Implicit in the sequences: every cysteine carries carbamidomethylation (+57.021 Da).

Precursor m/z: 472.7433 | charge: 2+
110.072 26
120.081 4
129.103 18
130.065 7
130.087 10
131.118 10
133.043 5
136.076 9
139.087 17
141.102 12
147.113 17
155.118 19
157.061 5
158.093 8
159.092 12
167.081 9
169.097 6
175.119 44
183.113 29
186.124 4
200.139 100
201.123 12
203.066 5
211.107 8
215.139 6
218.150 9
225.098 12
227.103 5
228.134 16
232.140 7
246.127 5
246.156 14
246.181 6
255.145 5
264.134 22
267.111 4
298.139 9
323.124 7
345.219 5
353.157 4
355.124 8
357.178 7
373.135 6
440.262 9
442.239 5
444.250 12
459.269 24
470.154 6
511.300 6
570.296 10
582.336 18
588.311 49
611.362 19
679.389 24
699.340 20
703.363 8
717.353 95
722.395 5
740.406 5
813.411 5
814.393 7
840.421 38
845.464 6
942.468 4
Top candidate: NLEENVAR (0.99)
Modifications: none
Chemical formula: C38H65N13O15
Calculated monoisotopic mass: 943.4723 Da
Error: -0.3 ppm
Matched intensity: 43%
Bonds covered: 5 of 7
Stretches of unproven order: N1-L2, N5-V6
Peaks accounted for: 158.09 is y1-NH3; 175.12 is y1; 200.14 is a2; 211.11 is b2-NH3; 228.13 is b2; 246.16 is y2; 355.12 is internal-EEN-H2O; 357.18 is b3; 373.14 is internal-EEN; 442.24 is y4-NH3; 459.27 is y4; 570.30 is y5-H2O; 588.31 is y5; 717.35 is y6; 813.41 is y7-NH3

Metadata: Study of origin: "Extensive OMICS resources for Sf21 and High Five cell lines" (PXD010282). Species listed for the study: Spodoptera frugiperda and Trichoplusia ni. Sample details: strain: Sf21; material: cells; extract: tryptic peptides, high pH reversed-phase prefractionated; method: MaxQuant Andromeda peak list, HCD FTMS. The digestion used trypsin. These are deconvoluted peaks, so an ion of higher charge, the precursor included, can appear at its 1+ m/z.